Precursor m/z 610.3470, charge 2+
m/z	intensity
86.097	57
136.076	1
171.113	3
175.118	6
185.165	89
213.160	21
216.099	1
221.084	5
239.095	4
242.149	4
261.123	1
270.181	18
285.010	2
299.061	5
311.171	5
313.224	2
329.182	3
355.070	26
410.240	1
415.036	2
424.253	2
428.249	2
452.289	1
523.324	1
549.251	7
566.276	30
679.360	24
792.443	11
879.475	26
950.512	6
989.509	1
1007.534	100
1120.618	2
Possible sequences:
1. VIGASILPYMR | 0.99
Molecular formula: C56H94N14O14S; Calculated monoisotopic mass: 1218.6795 Da; Precursor error: -0.0 ppm; Protein: Putative TldD/pmbA family protein (NVIE_011710, A0A060HFP3); Organism: Nitrososphaera viennensis; Neutral mass: 1218.679 Da; Order not shown by the fragments: P8-M10
Peak identities:
y1: 175.118
y4: 566.276
y5: 679.360
y6: 792.443
y7: 879.475
y8: 950.512
y9: 1007.534
y10: 1120.618
b2: 213.160
b3: 270.181
b5: 428.249
y4-NH3: 549.251
b5-H2O: 410.240
b6-H2O: 523.324
a2: 185.165
internal-IG: 171.113
internal-GAS: 216.099
internal-IGA: 242.149
internal-PY: 261.123
internal-IGAS: 329.182
imm(L/I): 86.097
imm(Y): 136.076

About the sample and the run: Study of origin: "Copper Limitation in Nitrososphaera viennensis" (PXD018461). This sample is of Nitrososphaera viennensis EN76 origin. Experimental condition: strain: EN76; material: cells; treatment: copper limitation (TETA chelator); time: 13 days; extract: TRIzol protein extract. Proteolysis: trypsin. Data were collected on Q Exactive Plus. Fragments with a clear isotope pattern were recalculated as singly charged ions.